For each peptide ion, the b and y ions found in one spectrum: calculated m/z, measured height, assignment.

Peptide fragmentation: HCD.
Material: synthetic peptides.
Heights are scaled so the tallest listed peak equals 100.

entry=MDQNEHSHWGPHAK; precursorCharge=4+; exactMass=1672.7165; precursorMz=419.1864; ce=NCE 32
147.113: 44 (y1+)
218.150: 62 (y2+)
226.634: 7 (y4++)
247.075: 16 (b2+)
255.145: 3 (y5++)
327.128: 7 (b8+++)
348.185: 16 (y6++)
352.842: 5 (y9+++)
355.209: 28 (y3+)
408.161: 4 (b10+++)
416.714: 16 (y7++)
433.871: 4 (y11+++)
452.262: 53 (y4+)
460.230: 29 (y8++)
509.283: 100 (y5+)
514.899: 11 (y13+++)
528.760: 50 (y9++)
593.281: 13 (y10++)
650.302: 67 (y11++)
660.265: 3 (b11++)
695.362: 90 (y6+)
832.421: 24 (y7+)
919.453: 31 (y8+)
1056.512: 6 (y9+)

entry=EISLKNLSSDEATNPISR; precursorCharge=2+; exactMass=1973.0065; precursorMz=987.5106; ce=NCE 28
175.119: 12 (y1+)
243.134: 10 (b2+)
262.151: 14 (y2+)
330.166: 27 (b3+)
443.250: 17 (b4+)
472.288: 52 (y4+)
571.345: 6 (b5+)
586.331: 13 (y5+)
685.388: 25 (b6+)
687.378: 18 (y6+)
758.416: 24 (y7+)
766.389: 42 (y14++)
798.472: 37 (b7+)
822.931: 25 (y15++)
866.447: 64 (y16++)
885.504: 5 (b8+)
887.458: 38 (y8+)
922.989: 12 (y17++)
1002.485: 16 (y9+)
1087.563: 15 (b10+)
1089.517: 38 (y10+)
1176.549: 100 (y11+)
1216.606: 4 (b11+)
1289.633: 43 (y12+)
1403.676: 82 (y13+)
1502.733: 11 (b14+)
1531.771: 16 (y14+)

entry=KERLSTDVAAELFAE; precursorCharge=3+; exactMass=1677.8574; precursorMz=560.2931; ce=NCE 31
148.060: 76 (y1+)
219.098: 60 (y2+)
258.145: 1 (b2+)
366.166: 4 (y3+)
414.246: 1 (b3+)
415.722: 2 (b7++)
465.256: 4 (b8++)
500.775: 13 (b9++)
536.293: 25 (b10++)
600.815: 100 (b11++)
657.357: 67 (b12++)
730.891: 16 (b13++)
766.409: 6 (b14++)
830.437: 4 (b7+)
929.505: 4 (b8+)
1000.542: 4 (b9+)
1071.579: 3 (b10+)
1200.622: 7 (b11+)
1313.706: 3 (b12+)

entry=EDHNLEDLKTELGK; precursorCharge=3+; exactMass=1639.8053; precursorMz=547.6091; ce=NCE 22
147.113: 3 (y1+)
204.134: 2 (y2+)
245.077: 2 (b2+)
317.218: 6 (y3+)
338.205: 5 (y6++)
369.656: 1 (b6++)
382.136: 4 (b3+)
394.747: 100 (y7++)
427.170: 1 (b7++)
446.261: 1 (y4+)
452.261: 8 (y8++)
496.179: 2 (b4+)
516.782: 2 (y9++)
547.309: 56 (y5+)
573.324: 5 (y10++)
598.283: 1 (b10++)
609.263: 4 (b5+)
630.346: 12 (y11++)
662.804: 6 (b11++)
675.404: 5 (y6+)
698.875: 9 (y12++)
719.346: 1 (b12++)
738.305: 4 (b6+)
747.857: 5 (b13++)
756.389: 2 (y13++)
788.488: 1 (y7+)
853.332: 25 (b7+)
903.515: 1 (y8+)
966.416: 5 (b8+)